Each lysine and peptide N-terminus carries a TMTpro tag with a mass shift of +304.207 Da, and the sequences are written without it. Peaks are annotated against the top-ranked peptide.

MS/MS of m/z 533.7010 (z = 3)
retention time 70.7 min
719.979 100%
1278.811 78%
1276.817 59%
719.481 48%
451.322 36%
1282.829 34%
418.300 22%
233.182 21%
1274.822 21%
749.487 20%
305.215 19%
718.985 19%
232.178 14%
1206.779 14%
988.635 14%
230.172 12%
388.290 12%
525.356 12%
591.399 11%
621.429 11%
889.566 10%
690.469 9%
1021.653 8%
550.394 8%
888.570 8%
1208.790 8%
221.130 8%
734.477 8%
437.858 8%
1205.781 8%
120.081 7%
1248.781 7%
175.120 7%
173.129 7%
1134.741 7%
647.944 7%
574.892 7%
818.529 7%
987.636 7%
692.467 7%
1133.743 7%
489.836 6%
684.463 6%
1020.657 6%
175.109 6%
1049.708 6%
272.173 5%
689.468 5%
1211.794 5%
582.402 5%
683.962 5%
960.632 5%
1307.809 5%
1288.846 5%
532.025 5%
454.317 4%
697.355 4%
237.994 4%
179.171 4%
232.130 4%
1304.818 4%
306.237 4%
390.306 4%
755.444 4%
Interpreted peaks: 305.215 -> intact tag, 390.306 -> a1, 418.300 -> b1, 451.322 -> y1, 454.317 -> b3^2, 489.836 -> b4^2, 525.356 -> b5^2, 550.394 -> y2, 574.892 -> b6^2, 591.399 -> y6^2, 621.429 -> y3, 692.467 -> y4, 749.487 -> y5, 1049.708 -> b5
Suggested sequence: LKGAAVK - confident
Formula: C55[13C]21H134N12[15N]6O17 | Calculated monoisotopic mass: 1598.0701 Da | Share of listed intensity explained: 20% | Cleavages seen: 6 of 6 | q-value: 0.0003 | Precursor neutral mass: 1598.081 Da

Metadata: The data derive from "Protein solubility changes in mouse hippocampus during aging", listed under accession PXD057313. Derived from Mus musculus. Experimental condition: run type: fraction series; material: hippocampus; fraction: 27. The digest was prepared with trypsin. Spectra were recorded on Orbitrap Exploris 480 using HCD fragmentation.